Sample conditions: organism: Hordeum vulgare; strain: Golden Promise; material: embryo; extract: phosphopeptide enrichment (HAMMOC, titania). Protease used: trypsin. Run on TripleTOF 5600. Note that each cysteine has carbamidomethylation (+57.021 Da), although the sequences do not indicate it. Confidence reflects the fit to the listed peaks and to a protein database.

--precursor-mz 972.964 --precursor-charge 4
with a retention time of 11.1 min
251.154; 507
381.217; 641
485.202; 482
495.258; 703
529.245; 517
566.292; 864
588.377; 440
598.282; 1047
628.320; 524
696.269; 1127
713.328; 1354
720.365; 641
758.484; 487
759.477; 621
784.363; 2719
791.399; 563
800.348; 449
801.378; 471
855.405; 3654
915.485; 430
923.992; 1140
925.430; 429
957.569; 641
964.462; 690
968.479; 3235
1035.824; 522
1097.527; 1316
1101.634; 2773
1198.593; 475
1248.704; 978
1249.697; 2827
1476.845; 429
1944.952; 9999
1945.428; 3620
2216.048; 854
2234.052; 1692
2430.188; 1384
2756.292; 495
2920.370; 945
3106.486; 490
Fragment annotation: 251.15 = b2, 381.22 = y3, 495.26 = y4, 529.25 = b4, 566.29 = y5, 628.32 = b5, 713.33 = y6, 720.37 = y7-CH4SO, 784.36 = y7, 791.40 = y8-CH4SO, 800.35 = b7, 855.41 = y8, 968.48 = y9, 1035.82 = b28+++, 1097.53 = y10, 1198.59 = y11, 2216.05 = b20-H2O, 2234.05 = b20, 2430.19 = b22
Best hit: IHDYVGN[+0.9840]GYVILFSHPGDFTPVCTTELAAM[+15.9949]ANYAK, very likely
Mods: deamidation on N7 and oxidation on M30
Chemical formula: C176H258N42O54S2
Monoisotopic mass: 3887.8175 Da
Matched intensity: 43%
Bond coverage: 15 of 34
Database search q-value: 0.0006
Order not fixed by the main ion series: I1-H2, D3-Y4, G6-N7, G8-T20, P21-V22, C23-T24, Y33-K35